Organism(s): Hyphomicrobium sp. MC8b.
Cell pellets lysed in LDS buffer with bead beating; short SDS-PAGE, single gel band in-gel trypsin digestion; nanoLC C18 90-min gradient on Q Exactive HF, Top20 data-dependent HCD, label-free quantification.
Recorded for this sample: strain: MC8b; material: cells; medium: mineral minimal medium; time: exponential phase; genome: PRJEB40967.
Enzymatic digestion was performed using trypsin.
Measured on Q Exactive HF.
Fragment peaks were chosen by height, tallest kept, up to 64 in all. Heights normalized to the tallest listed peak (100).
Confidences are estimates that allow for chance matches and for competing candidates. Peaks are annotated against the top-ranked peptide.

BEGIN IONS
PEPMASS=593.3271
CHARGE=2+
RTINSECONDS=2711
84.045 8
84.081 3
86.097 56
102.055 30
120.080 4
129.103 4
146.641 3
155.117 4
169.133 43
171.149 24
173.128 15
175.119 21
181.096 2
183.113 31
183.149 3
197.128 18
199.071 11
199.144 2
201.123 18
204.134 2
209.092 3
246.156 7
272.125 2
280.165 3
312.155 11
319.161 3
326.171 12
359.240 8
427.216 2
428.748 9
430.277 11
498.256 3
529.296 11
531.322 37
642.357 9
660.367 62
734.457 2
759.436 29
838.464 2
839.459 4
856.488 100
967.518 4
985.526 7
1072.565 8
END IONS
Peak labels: E-H2O immonium at 84.045, L/I immonium at 86.097, E immonium at 102.055, PV-CO internal at 169.133, a(2) at 173.128, y(1) at 175.119, b(2)-H2O at 183.113, PV internal at 197.128, b(2) at 201.123, y(2) at 246.156, b(3)-H2O at 312.155, EPV internal at 326.171, y(3) at 359.240, b(4) at 427.216, y(8)++ at 428.748, y(4) at 430.277, PVETA internal at 498.256, y(5) at 531.322, y(6)-H2O at 642.357, y(6) at 660.367, y(7) at 759.436, y(8)-NH3 at 839.459, y(8) at 856.488, y(9)-H2O at 967.518, y(9) at 985.526, y(10) at 1072.565
Candidate peptides:
1. LSEPVETALAR 99%
Mods: none
Theoretical neutral mass: 1184.6401 Da
Explained intensity: 86%
Protein: Heterodimeric methylmalonyl-CoA mutase small subunit (SAMN04488557_0729, A0A1I7MXZ7)
Neutral mass: 1184.640 Da
Order taken from the database: none